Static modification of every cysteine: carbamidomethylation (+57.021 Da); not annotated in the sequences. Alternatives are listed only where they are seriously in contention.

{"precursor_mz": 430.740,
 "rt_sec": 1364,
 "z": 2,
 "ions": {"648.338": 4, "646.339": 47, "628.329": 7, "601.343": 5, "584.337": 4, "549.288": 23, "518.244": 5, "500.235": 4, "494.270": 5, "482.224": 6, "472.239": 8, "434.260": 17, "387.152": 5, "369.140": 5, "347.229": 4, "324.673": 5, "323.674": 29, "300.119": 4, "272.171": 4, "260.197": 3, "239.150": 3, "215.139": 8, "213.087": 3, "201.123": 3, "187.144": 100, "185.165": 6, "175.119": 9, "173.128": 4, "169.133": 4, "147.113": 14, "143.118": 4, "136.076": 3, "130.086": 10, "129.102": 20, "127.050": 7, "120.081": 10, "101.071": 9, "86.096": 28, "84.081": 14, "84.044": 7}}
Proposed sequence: TLPN(deam)SSIK (0.99)
Share of listed intensity explained: 75% | Bonds covered: 6 of 7 | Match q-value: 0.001 | Source protein: Uncharacterized protein (KIW84_034204, A0A9D4Y2V5) | Taxon: Pisum sativum | Residues the ladder does not order: T1-L2
Ion assignments: {"a2": 187.144, "y6": 646.339, "y6++": 323.674, "imm L/I": 86.096, "y5": 549.288, "y1-H2O": 129.102, "y4": 434.260, "y1": 147.113, "imm K-NH3": 84.081, "y1-NH3": 130.086, "b2": 215.139, "y6-H2O": 628.329, "int. PN(deam)SS": 387.152, "int. PN(deam)S": 300.119, "int. PN(deam)SSI": 500.235, "y3": 347.229, "int. SI-CO": 173.128, "y2": 260.197, "int. SI": 201.123, "int. PN(deam)": 213.087}

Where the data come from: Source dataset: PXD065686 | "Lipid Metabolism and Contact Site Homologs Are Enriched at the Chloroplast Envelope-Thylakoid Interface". Organism: Lathyrus oleraceus. Recorded for this sample: material: chloroplast membrane fraction; extract: sucrose gradient membrane fraction, in-gel tryptic digest. The protein sample was treated with trypsin for digestion. Data acquired on Orbitrap Eclipse.